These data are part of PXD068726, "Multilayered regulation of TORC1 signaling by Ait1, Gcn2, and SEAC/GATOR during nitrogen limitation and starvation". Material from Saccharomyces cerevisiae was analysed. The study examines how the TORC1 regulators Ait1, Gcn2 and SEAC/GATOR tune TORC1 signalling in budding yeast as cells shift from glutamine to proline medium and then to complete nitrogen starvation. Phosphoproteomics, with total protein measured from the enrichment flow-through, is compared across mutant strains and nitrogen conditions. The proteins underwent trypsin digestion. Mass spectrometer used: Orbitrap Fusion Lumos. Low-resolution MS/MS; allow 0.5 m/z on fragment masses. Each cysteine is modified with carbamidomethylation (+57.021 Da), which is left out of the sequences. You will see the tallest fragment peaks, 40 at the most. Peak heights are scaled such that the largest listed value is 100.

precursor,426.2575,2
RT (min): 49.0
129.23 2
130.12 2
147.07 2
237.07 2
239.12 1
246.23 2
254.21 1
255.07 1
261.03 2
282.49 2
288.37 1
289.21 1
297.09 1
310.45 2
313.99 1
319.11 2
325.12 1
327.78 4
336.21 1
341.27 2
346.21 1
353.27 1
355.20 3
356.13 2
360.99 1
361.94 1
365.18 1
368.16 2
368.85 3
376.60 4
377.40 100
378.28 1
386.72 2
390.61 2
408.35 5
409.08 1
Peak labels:
377.40,b3 +TFQ
378.28,b3 iso1
Proposed sequence: TFQLSKK
Confidence: 0.30